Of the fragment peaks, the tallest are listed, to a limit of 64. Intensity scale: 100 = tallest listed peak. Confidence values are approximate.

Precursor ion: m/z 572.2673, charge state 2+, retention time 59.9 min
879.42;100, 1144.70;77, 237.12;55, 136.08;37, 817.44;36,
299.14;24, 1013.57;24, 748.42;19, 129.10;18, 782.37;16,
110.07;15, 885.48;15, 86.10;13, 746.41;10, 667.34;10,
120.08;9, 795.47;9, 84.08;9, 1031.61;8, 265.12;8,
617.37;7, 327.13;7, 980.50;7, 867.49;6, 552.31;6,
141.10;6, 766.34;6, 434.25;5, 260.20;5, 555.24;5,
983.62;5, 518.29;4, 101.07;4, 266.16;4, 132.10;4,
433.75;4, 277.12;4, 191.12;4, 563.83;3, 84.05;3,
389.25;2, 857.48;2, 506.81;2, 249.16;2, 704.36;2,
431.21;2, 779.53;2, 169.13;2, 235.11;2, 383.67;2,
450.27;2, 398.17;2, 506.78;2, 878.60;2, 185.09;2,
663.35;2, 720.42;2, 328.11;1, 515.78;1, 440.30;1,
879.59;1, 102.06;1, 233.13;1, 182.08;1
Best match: TYPDDTYRL (98%)
Mods: none; Theoretical neutral mass: 1142.5244 Da; Precursor error: -3.8 ppm; Share of listed intensity explained: 39%; Bond coverage: 5 of 8; Organism: Homo sapiens
Peak identities: 86.10 L/I immonium; 132.10 y1; 136.08 Y immonium; 237.12 a2; 265.12 b2; 328.11 int(PDD); 431.21 y7-H2O(2+); 552.31 y4; 667.34 y5; 782.37 y6; 879.42 y7

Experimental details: Organism(s): Homo sapiens. Sample conditions: material: lung tumor tissue; clinical group: non-small cell lung carcinoma; extract: MHC class I immunoprecipitation (W6/32), eluted peptides. The peptides were not produced by a protease digestion step. Spectra were acquired on orbitrap.